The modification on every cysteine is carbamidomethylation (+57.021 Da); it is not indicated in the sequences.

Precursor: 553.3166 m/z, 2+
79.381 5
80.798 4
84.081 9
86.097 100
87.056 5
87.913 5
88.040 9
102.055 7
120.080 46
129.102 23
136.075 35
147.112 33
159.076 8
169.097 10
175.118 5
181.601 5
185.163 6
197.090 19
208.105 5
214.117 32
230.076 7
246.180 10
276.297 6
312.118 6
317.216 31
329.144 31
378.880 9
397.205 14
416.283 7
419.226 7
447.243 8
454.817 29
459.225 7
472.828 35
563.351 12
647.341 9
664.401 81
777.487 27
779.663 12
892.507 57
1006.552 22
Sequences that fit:
- VNDLTFVAVK (confidence 99%)
Formula: C51H84N12O15
Share of listed intensity explained: 72%
Bonds covered: 9 of 9
From protein: Uncharacterized protein (GSPATT00039076001, A0CY71)
Position in protein: 155-164
Residues whose order the peaks leave open: none
Identified fragments: {"imm L/I": 86.097, "y(6)+": 664.401, "y(8)+": 892.507, "imm F": 120.080, "y(1)+": 147.112, "b(2)+": 214.117, "b(3)+": 329.144, "y(3)+": 317.216, "y(7)+": 777.487, "y(1)-H2O+": 129.102, "y(9)+": 1006.552, "b(2)-NH3+": 197.090, "y(5)+": 563.351, "y(2)+": 246.180, "imm D": 88.040, "imm K-NH3": 84.081, "y(4)+": 416.283, "ND internal": 230.076, "TFVA internal": 419.226, "b(3)-NH3+": 312.118, "imm N": 87.056}

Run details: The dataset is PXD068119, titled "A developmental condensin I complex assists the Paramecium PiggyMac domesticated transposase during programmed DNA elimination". Source species: Paramecium tetraurelia. Enzyme: trypsin. Instrument for these spectra: timsTOF Pro 2.